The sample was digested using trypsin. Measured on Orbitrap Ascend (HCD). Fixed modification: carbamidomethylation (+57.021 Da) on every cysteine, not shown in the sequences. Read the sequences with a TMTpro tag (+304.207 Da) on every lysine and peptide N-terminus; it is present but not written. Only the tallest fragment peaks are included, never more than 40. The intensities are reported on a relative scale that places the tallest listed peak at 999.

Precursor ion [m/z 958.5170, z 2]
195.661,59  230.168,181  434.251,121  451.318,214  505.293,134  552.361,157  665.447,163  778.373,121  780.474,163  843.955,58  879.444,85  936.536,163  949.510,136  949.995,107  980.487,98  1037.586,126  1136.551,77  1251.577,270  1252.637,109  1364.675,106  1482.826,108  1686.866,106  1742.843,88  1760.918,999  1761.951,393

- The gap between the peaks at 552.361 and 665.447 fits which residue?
  Subtraction gives 113.086, which matches the residue mass of leucine or isoleucine (L/I) (113.084).

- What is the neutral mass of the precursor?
  1915.019 Da [(m/z − 1.00728) × 2].

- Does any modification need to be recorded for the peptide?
  No, none to report.

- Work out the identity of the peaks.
  451.318,y1 +K
552.361,y2 +T
665.447,y3 +I
780.474,y4 +D
1482.826,y12
434.251,b1 +E
505.293,b2 +A
778.373,b5 +SGE
879.444,b6 +T
980.487,b7 +T
1136.551,b9 +GV
1251.577,b10 +D
1364.675,b11 +I
949.510,p-H2O++
949.995,p-NH3++

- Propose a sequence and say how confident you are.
  EASGETTGVDITK, 0.99

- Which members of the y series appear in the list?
  y1, y2, y3, y4 and y12.

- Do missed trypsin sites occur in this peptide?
  None present.

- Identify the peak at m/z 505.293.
  What appears at m/z 505.293 is b2, namely the first 2 residues (EA), charge 1+.